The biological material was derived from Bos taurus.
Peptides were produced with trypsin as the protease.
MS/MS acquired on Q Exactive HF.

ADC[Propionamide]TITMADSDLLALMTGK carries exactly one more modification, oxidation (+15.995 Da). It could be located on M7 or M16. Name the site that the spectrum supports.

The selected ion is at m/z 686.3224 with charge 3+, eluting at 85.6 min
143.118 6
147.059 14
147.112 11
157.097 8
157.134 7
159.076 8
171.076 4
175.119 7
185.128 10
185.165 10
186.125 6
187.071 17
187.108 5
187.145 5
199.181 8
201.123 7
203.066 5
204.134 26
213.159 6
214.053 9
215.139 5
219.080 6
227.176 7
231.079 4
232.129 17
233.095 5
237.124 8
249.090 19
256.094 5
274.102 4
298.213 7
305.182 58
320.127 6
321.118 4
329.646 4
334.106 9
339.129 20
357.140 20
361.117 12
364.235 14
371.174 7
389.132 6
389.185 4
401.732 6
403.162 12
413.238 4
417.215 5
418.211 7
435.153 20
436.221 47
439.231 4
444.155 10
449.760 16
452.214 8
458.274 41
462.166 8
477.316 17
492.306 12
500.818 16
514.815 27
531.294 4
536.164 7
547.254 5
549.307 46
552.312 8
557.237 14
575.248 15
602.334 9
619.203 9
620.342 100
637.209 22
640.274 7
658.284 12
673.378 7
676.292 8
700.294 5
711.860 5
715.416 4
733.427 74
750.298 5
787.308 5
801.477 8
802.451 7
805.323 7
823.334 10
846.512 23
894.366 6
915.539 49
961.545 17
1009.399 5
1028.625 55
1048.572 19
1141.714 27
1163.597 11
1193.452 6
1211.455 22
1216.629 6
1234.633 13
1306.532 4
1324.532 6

Supporting ion data: y4 at 436.221, y6 at 620.342 and y7 at 733.427. Fit: M7, not M16. With the modification at M7, the peptide reads ADC[Propionamide]TITM[Oxidation]ADSDLLALMTGK.

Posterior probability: 99%
Annotated peaks:
y1: 147.112
internal-LA-CO: 157.134
a2: 159.076
internal-LA: 185.128
y2-H2O: 186.125
b2: 187.071
y2-NH3: 187.108
internal-TI-CO: 187.145
internal-LL-CO: 199.181
internal-DS: 203.066
y2: 204.134
internal-TI: 215.139
internal-M[Oxidation]A: 219.080
internal-LL: 227.176
internal-TM[Oxidation]-H2O: 231.079
internal-MT: 233.095
internal-TM[Oxidation]: 249.090
internal-ADS-H2O: 256.094
internal-ADS: 274.102
internal-LLA: 298.213
y3: 305.182
internal-TM[Oxidation]A: 320.127
internal-M[Oxidation]AD: 334.106
b3: 361.117
internal-C[Propionamide]TI-H2O: 371.174
internal-ADSD: 389.132
internal-C[Propionamide]TI: 389.185
internal-DLLA: 413.238
internal-ALMT: 417.215
y4-H2O: 418.211
internal-TM[Oxidation]AD: 435.153
y4: 436.221
b4-H2O: 444.155
b4: 462.166
y5-H2O: 531.294
a5: 547.254
y5: 549.307
b5-H2O: 557.237
b5: 575.248
y6-H2O: 602.334
y6: 620.342
b6-H2O: 658.284
b6: 676.292
y7-H2O: 715.416
y7: 733.427
b7-H2O: 805.323
b7: 823.334
y8: 846.512
b8: 894.366
y9: 961.545
b9: 1009.399
y10: 1048.572
y11: 1163.597
b11-H2O: 1193.452
b11: 1211.455
y12-H2O: 1216.629
y12: 1234.633
b12-H2O: 1306.532
b12: 1324.532